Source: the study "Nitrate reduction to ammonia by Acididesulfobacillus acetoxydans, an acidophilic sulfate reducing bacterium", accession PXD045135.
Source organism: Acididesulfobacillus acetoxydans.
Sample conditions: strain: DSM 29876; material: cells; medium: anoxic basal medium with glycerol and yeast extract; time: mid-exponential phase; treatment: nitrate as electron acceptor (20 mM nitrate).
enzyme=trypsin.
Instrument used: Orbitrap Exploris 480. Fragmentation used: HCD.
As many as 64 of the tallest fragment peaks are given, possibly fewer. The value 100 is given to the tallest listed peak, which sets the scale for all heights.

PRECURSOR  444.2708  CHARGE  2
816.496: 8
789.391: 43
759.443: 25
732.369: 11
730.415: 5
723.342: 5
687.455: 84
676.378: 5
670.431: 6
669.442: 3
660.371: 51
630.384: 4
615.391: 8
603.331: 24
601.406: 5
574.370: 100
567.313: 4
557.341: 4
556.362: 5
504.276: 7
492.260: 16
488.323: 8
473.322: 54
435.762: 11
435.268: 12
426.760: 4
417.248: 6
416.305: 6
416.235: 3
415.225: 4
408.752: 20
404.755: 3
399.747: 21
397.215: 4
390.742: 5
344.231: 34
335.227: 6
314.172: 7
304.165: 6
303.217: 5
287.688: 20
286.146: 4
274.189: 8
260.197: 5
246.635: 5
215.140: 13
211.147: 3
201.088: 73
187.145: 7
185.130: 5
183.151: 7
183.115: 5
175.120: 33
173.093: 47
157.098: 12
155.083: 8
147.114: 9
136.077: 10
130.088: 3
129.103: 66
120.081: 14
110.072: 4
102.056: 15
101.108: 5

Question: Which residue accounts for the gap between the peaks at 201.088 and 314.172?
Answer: The step is 113.084; leucine or isoleucine (L/I) has residue mass 113.084 and matches it.

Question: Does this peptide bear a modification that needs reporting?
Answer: Negative.

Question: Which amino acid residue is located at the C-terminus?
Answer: That is arginine (R).

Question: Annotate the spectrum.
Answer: y1 175.120, y2 303.217, y3 416.305, y4 473.322, y5 574.370, y5 2+ 287.688, y6 687.455, y6 2+ 344.231, y7 816.496, y7 2+ 408.752, b2 201.088, b3 314.172, b4 415.225, y5-H2O 556.362, y5-NH3 557.341, y6-H2O 669.442, y6-NH3 670.431, y6-H2O 2+ 335.227, y7-H2O 2+ 399.747, b6-H2O 567.313, a2 173.093, precursor-H2O 2+ 435.268, precursor-NH3 2+ 435.762, internal LT-CO 187.145, internal LT 215.140, K immonium 101.108, E immonium 102.056

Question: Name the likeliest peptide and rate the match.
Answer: AELTGIKR 0.99

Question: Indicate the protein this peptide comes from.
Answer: CO dehydrogenase flavoprotein C-terminal domain (DEACI_0300, A0A8S0W5B7), residues 56 to 63.

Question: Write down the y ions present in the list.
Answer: y1, y2, y3, y4, y5, y6 and y7.

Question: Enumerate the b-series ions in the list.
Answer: b2, b3 and b4.